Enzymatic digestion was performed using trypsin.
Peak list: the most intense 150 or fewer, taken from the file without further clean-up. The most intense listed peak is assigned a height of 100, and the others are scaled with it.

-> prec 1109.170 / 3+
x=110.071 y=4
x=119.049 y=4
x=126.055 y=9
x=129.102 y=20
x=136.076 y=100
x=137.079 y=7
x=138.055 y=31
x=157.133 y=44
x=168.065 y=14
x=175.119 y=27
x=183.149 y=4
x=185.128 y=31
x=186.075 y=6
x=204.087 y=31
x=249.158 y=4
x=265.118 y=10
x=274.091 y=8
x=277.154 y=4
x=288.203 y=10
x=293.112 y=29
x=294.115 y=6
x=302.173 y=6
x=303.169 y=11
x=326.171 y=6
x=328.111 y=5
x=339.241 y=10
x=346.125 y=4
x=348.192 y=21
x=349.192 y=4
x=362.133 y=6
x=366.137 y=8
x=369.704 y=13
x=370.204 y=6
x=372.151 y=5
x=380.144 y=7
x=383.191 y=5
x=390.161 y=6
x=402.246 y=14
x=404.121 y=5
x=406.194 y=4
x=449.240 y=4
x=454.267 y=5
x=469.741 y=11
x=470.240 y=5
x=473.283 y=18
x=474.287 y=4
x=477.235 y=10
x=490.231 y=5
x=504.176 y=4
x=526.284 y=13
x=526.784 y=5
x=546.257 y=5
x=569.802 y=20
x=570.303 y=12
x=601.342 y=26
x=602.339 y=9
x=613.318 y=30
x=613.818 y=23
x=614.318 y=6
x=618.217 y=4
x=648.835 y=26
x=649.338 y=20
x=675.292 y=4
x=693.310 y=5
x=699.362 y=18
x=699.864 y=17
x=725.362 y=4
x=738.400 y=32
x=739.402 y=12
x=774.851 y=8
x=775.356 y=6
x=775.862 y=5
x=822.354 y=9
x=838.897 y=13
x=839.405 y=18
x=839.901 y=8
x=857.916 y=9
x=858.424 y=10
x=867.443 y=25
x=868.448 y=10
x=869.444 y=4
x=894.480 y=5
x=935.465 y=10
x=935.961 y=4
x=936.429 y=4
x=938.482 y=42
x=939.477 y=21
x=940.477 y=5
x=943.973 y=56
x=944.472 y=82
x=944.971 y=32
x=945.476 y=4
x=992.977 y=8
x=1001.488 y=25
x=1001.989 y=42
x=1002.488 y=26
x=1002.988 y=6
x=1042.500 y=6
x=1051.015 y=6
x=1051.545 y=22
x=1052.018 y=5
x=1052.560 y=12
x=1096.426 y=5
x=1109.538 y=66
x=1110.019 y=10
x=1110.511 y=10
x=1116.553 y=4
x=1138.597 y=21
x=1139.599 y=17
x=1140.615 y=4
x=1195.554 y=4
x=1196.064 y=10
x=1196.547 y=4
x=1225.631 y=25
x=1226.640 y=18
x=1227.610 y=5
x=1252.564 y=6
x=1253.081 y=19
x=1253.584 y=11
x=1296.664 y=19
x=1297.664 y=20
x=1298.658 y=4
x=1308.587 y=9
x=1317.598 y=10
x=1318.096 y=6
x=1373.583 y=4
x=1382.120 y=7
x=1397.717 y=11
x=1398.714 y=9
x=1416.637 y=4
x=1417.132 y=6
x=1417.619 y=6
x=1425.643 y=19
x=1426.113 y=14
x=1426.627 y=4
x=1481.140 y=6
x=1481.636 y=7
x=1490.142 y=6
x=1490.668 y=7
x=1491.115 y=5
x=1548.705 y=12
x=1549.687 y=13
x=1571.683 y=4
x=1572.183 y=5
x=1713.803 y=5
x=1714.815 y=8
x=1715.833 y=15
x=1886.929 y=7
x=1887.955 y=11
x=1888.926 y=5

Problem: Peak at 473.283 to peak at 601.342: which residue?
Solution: A difference of 128.059 is observed; it matches glutamine (Q), residue mass 128.059.

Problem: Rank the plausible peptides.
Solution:
#1 ALYESEENC(cam)EVDPIKC(triox)TASSLAEHQANLR | 0.90

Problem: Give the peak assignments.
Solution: 110.071 = imm. H, 136.076 = imm. Y, 137.079 = imm. Y iso1, 157.133 = a2, 175.119 = y1, 185.128 = b2, 249.158 = internal LY-CO, 265.118 = internal YE-CO, 277.154 = internal LY, 288.203 = y2, 293.112 = internal YE, 294.115 = internal YE iso1, 326.171 = internal DPI, 328.111 = internal ESE-H2O, 339.241 = internal PIK, 346.125 = internal ESE, 348.192 = b3, 349.192 = b3 iso1, 362.133 = internal YES-H2O, 369.704 = y6++, 370.204 = y6++ iso1, 380.144 = internal YES, 402.246 = y3, 404.121 = internal ENC(cam), 406.194 = internal LYE, 449.240 = a4, 454.267 = internal DPIK, 469.741 = y8++, 470.240 = y8++ iso1, 473.283 = y4, 474.287 = y4 iso1, 477.235 = b4, 490.231 = internal PIKC(triox), 504.176 = internal C(cam)EVD, 526.284 = y9++, 526.784 = y9++ iso1, 546.257 = b5-H2O, 569.802 = y10++, 570.303 = y10++ iso1, 601.342 = y5, 613.318 = y11++, 613.818 = y11++ iso1, 614.318 = y11++ iso2, 648.835 = y12++, 649.338 = y12++ iso1, 675.292 = b6-H2O, 693.310 = b6, 699.362 = y13++, 699.864 = y13++ iso1, 738.400 = y6, 739.402 = y6 iso1, 774.851 = y14++, 775.356 = y14++ iso1, 775.862 = y14++ iso2, 822.354 = b7, 838.897 = y15++, 839.405 = y15++ iso1, 839.901 = y15++ iso2, 867.443 = y7, 868.448 = y7 iso1, 869.444 = y7 iso2, 935.465 = y17-NH3++, 935.961 = y17-NH3++ iso1, 938.482 = y8, 943.973 = y17++, 944.472 = y17++ iso1, 944.971 = y17++ iso2, 945.476 = y17++ iso3, 992.977 = y18-NH3++, 1001.488 = y18++, 1001.989 = y18++ iso1, 1002.488 = y18++ iso2, 1002.988 = y18++ iso3, 1042.500 = y19-NH3++, 1051.015 = y19++, 1096.426 = b9, 1138.597 = y10, 1139.599 = y10 iso1, 1195.554 = y21++, 1196.064 = y21++ iso1, 1225.631 = y11, 1226.640 = y11 iso1, 1296.664 = y12, 1297.664 = y12 iso1, 1298.658 = y12 iso2, 1308.587 = y23-NH3++, 1397.717 = y13, 1398.714 = y13 iso1, 1416.637 = y25-NH3++, 1417.132 = y25-NH3++ iso1, 1481.140 = y26-NH3++, 1481.636 = y26-NH3++ iso1, 1548.705 = y14, 1886.929 = y17

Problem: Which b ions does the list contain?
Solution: b2, b3, b4, b6, b7 and b9.

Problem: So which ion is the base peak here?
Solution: m/z 136.076 is due to imm. Y, that is, the immonium ion of tyrosine.

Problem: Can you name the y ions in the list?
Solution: y1, y2, y3, y4, y5, y6, y7, y8, y9, y10, y11, y12, y13, y14, y15, y17, y18, y19 and y21.

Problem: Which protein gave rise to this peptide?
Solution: Ras/Rap GTPase-activating protein SynGAP (Syngap1, F6SEU4), residues 516 to 544.